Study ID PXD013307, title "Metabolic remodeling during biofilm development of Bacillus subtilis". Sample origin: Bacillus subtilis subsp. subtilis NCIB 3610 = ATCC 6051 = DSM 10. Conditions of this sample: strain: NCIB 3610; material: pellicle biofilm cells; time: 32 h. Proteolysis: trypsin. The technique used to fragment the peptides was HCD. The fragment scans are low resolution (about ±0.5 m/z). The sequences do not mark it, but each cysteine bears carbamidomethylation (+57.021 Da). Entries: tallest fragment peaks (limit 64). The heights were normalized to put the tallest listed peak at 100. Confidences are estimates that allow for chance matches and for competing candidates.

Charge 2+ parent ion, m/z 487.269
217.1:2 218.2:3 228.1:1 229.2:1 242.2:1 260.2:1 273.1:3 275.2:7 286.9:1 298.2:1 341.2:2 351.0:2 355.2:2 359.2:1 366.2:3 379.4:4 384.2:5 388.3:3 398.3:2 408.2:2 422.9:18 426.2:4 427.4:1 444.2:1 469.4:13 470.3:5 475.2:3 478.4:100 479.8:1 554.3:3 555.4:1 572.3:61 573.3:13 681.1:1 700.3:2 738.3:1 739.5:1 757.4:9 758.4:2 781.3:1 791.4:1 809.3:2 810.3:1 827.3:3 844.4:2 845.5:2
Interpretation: ESGKPSLGAK (confidence 0.99)
Chemical formula: C41H72N12O15 | Monoisotopic mass: 972.5240 Da | Share of listed intensity explained: 79% | Bonds covered: 9 of 9 | From protein: Uncharacterized protein YvlB (yvlB, O34628) | Precursor neutral mass: 972.523 Da | Order not fixed by the main ion series: none
Peak labels:
218.2: y2
275.2: y3
379.4: y8 2+
384.2: b4-H2O
388.3: y4
422.9: y9 2+
475.2: y5
478.4: precursor-H2O 2+
554.3: y6-H2O
555.4: y6-H2O iso1
572.3: y6
573.3: y6 iso1
700.3: y7
757.4: y8
758.4: y8 iso1
809.3: b9-H2O
827.3: b9